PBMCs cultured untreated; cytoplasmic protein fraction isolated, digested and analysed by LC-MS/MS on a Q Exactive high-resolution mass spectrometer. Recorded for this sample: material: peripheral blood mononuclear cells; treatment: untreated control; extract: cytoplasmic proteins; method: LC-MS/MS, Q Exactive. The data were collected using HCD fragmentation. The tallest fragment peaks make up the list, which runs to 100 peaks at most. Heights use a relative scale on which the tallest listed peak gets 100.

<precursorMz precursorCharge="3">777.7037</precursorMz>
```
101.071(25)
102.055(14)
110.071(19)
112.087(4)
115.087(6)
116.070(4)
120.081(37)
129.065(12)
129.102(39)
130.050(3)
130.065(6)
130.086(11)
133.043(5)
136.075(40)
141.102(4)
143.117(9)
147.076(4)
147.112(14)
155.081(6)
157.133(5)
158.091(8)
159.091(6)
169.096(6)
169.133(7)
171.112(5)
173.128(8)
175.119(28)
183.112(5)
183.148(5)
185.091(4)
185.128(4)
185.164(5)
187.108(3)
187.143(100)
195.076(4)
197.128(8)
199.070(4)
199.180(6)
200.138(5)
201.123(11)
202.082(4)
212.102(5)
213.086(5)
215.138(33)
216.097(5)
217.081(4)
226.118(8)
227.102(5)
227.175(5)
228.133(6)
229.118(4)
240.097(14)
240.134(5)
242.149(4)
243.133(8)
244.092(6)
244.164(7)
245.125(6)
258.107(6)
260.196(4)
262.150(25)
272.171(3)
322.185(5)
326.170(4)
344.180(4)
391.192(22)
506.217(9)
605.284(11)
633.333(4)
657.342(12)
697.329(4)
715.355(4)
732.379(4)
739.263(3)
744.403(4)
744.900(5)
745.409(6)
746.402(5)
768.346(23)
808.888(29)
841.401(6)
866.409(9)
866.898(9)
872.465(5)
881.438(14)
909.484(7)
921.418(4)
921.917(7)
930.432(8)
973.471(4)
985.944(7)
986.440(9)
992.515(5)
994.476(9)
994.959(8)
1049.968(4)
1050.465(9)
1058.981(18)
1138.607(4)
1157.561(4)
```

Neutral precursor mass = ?
A neutral mass of 2330.089 Da follows from (m/z − 1.00728) × 3.

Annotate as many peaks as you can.
175.119 [y_1+ +R], 262.150 [y_2+ +S], 391.192 [y_3+ +E], 506.217 [y_4+ +D], 605.284 [y_5+ +V], 768.346 [y_6+ +Y], 881.438 [y_7+ +I], 657.342 [y_10++ +RYL], 808.888 [y_13++ +GMD], 866.409 [y_14++ +D], 930.432 [y_15++ +Q], 1058.981 [y_17++ +EQ], 215.138 [b_2+ +TL], 344.180 [b_3+ +E], 158.091 [y_1-NH3+], 245.125 [y_2-NH3+], 921.418 [y_15-H2O++], 921.917 [y_15-NH3++], 985.944 [y_16-NH3++], 1049.968 [y_17-H2O++], 1050.465 [y_17-NH3++], 197.128 [b_2-H2O+], 326.170 [b_3-H2O+], 187.143 [a_2+], 199.070 [int(ES-H2O)], 199.180 [int(LI-CO)], 216.097 [int(QD-CO)], 217.081 [int(ES)], 227.175 [int(LI)], 240.097 [int(EQ-H2O)], 243.133 [int(LE)], 244.092 [int(QD)], 258.107 [int(EQ)], 101.071 [Imm-Q], 102.055 [Imm-E], 112.087 [Imm-R-NH3], 136.075 [Imm-Y], 986.440 [y_16-NH3++ 13C]

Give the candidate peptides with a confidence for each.
TLEQQDGMDRYLIYVDESR 99%

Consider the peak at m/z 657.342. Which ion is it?
The peak at m/z 657.342 is the ion y_10++, which here means the last 10 residues (RYLIYVDESR), charge 2+.